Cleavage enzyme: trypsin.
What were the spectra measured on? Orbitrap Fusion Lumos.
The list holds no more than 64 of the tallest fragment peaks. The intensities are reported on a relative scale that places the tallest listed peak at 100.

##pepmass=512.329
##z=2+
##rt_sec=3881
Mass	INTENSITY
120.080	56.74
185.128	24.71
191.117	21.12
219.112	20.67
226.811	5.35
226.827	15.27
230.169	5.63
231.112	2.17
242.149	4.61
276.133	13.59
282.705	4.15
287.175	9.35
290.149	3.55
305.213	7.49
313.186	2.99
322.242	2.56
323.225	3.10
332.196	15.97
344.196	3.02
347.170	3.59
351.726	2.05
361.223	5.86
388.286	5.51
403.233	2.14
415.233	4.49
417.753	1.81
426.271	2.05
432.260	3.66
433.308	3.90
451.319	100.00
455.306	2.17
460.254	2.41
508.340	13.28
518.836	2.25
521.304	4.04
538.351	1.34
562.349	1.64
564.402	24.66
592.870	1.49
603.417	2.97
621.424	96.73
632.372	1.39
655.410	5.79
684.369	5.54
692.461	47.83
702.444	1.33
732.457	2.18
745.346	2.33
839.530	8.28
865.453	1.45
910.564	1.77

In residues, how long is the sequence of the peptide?
A total of 7 residues.

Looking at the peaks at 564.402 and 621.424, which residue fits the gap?
A gap of 57.022 fits glycine (G), residue mass 57.021.

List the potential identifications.
LAFAGLK[TMTpro]
P(correct): 0.85
Close rivals: LAFAGIK[TMTpro], 0.15
Leucine and isoleucine cannot be told apart here.

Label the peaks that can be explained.
imm. F 120.080; b2+ 185.128; internal AF-CO 191.117; internal AF 219.112; internal AGL 242.149; internal FAG 276.133; internal AFA 290.149; tag ion 305.213; b3+ 332.196; internal AFAG 347.170; b4+ 403.233; a5+ 432.260; y1-H2O+ 433.308; y1+ 451.319; b5+ 460.254; y2+ 564.402; y3-H2O+ 603.417; y3+ 621.424; y4+ 692.461; y5+ 839.530; y6+ 910.564

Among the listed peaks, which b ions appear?
b2, b3, b4 and b5.